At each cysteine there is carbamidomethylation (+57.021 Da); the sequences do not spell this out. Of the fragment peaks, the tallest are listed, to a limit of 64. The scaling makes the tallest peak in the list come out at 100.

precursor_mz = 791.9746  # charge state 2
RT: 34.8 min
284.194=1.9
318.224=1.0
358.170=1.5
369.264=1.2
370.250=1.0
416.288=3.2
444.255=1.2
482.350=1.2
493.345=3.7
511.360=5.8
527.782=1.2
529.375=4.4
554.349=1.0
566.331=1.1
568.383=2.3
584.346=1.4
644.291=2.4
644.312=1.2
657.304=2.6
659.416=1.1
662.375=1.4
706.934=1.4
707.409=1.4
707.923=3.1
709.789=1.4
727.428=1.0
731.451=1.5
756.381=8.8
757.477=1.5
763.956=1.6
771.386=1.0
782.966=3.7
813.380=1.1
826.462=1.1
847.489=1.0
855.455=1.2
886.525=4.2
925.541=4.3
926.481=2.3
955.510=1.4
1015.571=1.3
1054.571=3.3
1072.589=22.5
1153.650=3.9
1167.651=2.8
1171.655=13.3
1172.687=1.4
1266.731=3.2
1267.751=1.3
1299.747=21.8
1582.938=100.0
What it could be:
1) GIIKVGEEVEIVGIK	very high, 99%
Modifications: none; Theoretical neutral mass: 1581.9342 Da; Error: +0.3 ppm; Backbone bonds with an ion: 12 of 14; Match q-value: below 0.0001; Taxon: Escherichia coli
Peak identities: b3 at 284.194, y4 at 416.288, b5-H2O at 493.345, b5 at 511.360, b10^2 at 527.782, y5 at 529.375, b6 at 568.383, b13^2 at 662.375, y13^2 at 706.934, y7 at 757.477, p-H2O^2 at 782.966, b8 at 826.462, y8 at 886.525, b9 at 925.541, y9 at 1015.571, b10 at 1054.571, y10 at 1072.589, y11-H2O at 1153.650, b11 at 1167.651, y11 at 1171.655, b12 at 1266.731, y12 at 1299.747, p at 1582.938

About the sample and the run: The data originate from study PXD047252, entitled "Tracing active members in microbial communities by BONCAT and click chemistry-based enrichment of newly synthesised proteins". The study's record names Saccharomyces cerevisiae and Escherichia coli str. K-12 substr. W3110. The protein sample was treated with trypsin for digestion. Instrument | Bruker Daltonics timsTOF series.